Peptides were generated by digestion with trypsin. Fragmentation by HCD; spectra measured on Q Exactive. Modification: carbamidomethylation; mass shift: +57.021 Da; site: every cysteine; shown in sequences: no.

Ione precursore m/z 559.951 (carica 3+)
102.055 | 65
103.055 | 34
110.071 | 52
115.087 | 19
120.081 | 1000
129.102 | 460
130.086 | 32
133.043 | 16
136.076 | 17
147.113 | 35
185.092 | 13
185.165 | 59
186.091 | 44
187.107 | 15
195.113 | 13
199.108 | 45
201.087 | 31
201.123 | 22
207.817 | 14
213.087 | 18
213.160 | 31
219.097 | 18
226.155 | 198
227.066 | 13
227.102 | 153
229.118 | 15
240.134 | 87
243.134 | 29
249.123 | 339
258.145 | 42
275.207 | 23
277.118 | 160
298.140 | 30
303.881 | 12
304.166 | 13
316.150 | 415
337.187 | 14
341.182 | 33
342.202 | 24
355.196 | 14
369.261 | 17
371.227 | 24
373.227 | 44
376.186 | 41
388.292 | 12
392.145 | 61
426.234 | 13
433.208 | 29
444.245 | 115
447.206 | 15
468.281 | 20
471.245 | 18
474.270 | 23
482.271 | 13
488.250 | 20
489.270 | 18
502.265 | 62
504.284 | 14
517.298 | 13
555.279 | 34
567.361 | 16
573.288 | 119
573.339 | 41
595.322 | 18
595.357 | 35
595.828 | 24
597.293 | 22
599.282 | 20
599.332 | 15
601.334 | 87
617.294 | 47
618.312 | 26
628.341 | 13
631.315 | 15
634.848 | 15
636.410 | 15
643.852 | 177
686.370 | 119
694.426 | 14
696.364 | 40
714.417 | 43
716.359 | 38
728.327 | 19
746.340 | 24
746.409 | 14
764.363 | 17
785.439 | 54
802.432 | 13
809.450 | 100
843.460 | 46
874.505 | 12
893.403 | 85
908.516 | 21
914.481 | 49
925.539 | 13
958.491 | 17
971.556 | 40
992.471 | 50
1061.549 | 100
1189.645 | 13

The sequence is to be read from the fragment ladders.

Precursor neutral mass is 1676.831 Da (m/z 559.951, charge state 3+).

y series, C-terminal end first, starting from the mass of water plus a proton (19.018):
y2 219.097: +200.079 = a gap, perhaps A + E
y3 316.150: +97.053 = P
y4 444.245: +128.095 = K
y5 573.288: +129.043 = E
y6 686.370: +113.082 = L/I
y7 785.439: +99.069 = V
y8 914.481: +129.042 = E
y9 1061.549: +147.068 = F
y10 1189.645: +128.096 = K
From the last y ion up to MH+: 488.19 = a stretch of undetermined residues

b-ion ladder, read starting at the N-terminus, from a single proton (1.007):
b2 277.118: +276.111 = a gap, perhaps E + F
b3 392.145: +115.027 = D
b5 617.294: +225.149 = a gap, perhaps K + P
b6 764.363: +147.069 = F
b7 893.403: +129.040 = E
b8 992.471: +99.068 = V

The complement of y 1189.645 lies 97.06 from b 392.145: P

Combined: <276.111>DPKFEVLEKP<200.079>. These steps give only the mass of each gap. L is written for L/I.

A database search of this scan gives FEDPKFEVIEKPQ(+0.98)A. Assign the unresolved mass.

The gap of 276.111 is FE, calculated 276.111.
The gap of 200.079 is Q(+0.98)A, calculated 200.080.
Its calculated mass is 1676.830 Da, and the precursor gives 1676.831.

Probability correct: 95%
Ions assigned:
- 219.097: y2
- 316.150: y3
- 444.245: y4
- 573.288: y5
- 686.370: y6
- 785.439: y7
- 914.481: y8
- 1061.549: y9
- 1189.645: y10
- 595.322: y10 2+
- 643.852: y11 2+
- 277.118: b2
- 392.145: b3
- 617.294: b5
- 764.363: b6
- 893.403: b7
- 447.206: b7 2+
- 992.471: b8
- 201.087: y2-H2O
- 298.140: y3-H2O
- 426.234: y4-H2O
- 555.279: y5-H2O
- 634.848: y11-H2O 2+
- 599.282: b5-H2O
- 249.123: a2
- 185.092: int. DP-CO
- 185.165: int. VI-CO
- 199.108: int. PQ(+0.98)-CO
- 201.123: int. EV-CO
- 213.087: int. DP
- 213.160: int. VI
- 226.155: int. PK
- 227.102: int. PQ(+0.98)
- 229.118: int. EV
- 240.134: int. EK-H2O
- 243.134: int. IE
- 258.145: int. EK
- 337.187: int. EKP-H2O
- 341.182: int. DPK
- 342.202: int. EVI
- 355.196: int. EKP
- 371.227: int. IEK
- 376.186: int. FEV
- 468.281: int. IEKP
- 471.245: int. EVIE
- 488.250: int. DPKF
- 489.270: int. FEVI
- 502.265: int. PKFE
- 504.284: int. KFEV
- 601.334: int. PKFEV
- 714.417: int. PKFEVI
- 102.055: Imm-E
- 120.081: Imm-F
- 595.828: y10 2+ isotope